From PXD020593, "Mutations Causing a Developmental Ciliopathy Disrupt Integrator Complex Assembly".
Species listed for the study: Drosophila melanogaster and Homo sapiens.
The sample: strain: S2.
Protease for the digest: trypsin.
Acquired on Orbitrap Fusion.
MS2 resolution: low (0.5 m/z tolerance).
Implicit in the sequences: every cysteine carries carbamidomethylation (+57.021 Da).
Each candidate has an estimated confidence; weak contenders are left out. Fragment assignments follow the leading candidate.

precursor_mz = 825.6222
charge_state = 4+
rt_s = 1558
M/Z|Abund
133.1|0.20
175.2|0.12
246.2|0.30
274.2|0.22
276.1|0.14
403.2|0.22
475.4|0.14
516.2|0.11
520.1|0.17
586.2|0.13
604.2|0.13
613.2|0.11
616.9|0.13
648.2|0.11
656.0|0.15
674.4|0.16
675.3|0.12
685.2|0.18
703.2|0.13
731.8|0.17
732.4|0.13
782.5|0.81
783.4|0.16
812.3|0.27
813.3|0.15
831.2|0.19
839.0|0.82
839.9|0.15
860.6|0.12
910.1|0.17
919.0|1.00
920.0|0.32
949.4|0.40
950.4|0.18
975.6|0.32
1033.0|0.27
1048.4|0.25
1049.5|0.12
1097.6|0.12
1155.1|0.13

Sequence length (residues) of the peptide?
A total of 29 residues.

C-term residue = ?
Residue: arginine (R).

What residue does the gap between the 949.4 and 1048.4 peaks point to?
That is a gap of 99.0, so it matches valine (V) (residue mass 99.1).

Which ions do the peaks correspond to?
  175.2 y(1) +R
  949.4 y(8)
  475.4 y(8)^2
  1048.4 y(9) +V
  616.9 y(11)^2 +AI
  674.4 y(12)^2 +D
  731.8 y(13)^2 +D
  782.5 y(14)^2 +T
  839.0 y(15)^2 +L
  919.0 y(16)^2 +C
  613.2 y(16)^3
  975.6 y(17)^2 +L
  1033.0 y(18)^2 +D
  1097.6 y(19)^2 +E
  1155.1 y(20)^2 +D
  274.2 b(2) +CL
  403.2 b(3) +E
  604.2 b(6) +GGS
  703.2 b(7) +V
  831.2 b(8) +Q
  586.2 b(6)-18
  685.2 b(7)-18
  133.1 a(1)
  246.2 a(2)
  812.3 y(7) or b(14)^2
  950.4 y(8) iso1
  1049.5 y(9) iso1

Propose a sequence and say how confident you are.
CLEGGSVQCDEDLCLTDDAIVHSVNSIHR
Est. probability: 99%
Other contenders: nothing close

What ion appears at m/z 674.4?
Ion: y(12)^2. m/z: 674.4. Corresponds to the last 12 residues (DAIVHSVNSIHR), charge 2+.